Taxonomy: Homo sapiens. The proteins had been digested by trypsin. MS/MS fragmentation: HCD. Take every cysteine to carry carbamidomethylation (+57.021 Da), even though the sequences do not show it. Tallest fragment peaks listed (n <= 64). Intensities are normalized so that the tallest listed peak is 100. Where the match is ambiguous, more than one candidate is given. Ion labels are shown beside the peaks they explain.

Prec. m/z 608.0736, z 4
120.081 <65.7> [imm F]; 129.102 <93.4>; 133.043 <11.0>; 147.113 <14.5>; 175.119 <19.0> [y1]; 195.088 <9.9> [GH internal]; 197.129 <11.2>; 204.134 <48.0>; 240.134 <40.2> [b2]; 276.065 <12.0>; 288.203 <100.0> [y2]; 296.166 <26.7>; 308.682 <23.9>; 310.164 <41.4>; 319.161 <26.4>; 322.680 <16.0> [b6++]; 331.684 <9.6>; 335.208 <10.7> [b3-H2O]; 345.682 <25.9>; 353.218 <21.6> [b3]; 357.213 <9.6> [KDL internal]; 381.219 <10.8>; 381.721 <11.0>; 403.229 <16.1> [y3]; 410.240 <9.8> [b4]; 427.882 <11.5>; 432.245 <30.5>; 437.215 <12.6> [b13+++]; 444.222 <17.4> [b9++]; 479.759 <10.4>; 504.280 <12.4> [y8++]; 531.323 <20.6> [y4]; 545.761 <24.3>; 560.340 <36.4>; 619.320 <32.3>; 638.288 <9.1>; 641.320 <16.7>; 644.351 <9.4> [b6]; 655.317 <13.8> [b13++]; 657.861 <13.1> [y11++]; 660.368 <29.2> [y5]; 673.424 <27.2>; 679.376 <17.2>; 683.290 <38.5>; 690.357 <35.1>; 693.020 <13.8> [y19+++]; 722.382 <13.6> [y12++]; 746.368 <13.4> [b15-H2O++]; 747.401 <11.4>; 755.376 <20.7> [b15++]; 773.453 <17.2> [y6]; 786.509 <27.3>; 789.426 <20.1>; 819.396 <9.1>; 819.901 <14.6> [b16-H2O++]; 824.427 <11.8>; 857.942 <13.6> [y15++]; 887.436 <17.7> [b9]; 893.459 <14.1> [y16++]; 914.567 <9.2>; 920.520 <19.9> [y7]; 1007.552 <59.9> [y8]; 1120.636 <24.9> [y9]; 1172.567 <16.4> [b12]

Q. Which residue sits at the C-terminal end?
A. The residue is arginine (R).

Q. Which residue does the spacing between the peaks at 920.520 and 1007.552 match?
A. Spacing 87.032 -> serine (S), residue mass 87.032.

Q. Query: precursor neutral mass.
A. Computed: 2428.265 Da. Method: (m/z − 1.00728) × 4.

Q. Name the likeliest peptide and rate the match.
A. [Gln->pyro-Glu]-QKLGPHAGDVEGHLSFLEKDLR
How sure: 90%
Lower-ranked matches: -